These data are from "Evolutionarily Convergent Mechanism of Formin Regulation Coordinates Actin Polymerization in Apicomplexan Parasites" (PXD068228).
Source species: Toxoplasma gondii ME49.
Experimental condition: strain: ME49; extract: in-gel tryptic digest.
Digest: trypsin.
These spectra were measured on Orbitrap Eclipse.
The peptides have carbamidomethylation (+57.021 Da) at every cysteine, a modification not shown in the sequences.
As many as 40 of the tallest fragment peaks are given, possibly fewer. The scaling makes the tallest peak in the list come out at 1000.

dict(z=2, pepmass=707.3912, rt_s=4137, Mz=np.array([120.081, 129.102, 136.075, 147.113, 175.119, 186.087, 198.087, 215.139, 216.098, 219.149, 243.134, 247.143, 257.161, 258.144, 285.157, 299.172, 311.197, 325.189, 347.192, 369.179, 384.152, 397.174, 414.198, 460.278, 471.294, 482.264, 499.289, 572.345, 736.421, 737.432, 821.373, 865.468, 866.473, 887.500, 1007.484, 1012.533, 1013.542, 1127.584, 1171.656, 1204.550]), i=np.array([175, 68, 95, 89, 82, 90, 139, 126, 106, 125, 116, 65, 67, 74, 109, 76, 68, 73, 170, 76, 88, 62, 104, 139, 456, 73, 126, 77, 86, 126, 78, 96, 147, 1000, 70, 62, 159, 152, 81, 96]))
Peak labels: 147.113 y1 +K, 471.294 y4 +PVQ, 572.345 y5 +T, 887.500 y8 +PFA, 1171.656 y11 +NGL, 243.134 b2 +LE, 414.198 b4 +NG, 129.102 y1-18, 257.161 y2-18, 258.144 y2-17, 397.174 b4-17, 215.139 a2, 285.157 internal NGL, 325.189 internal PVQ, 120.081 immonium F
Shortlist:
1) LENGLPFATPVQK | 99%
Mods: none
Molecular formula: C65H104N16O19
Precursor error: +1.0 ppm
Share of listed intensity explained: 51%
Species: Toxoplasma gondii
Neutral mass: 1412.768 Da
Order taken from the database: L1-E2, N3-G4, P6-A8, P10-Q12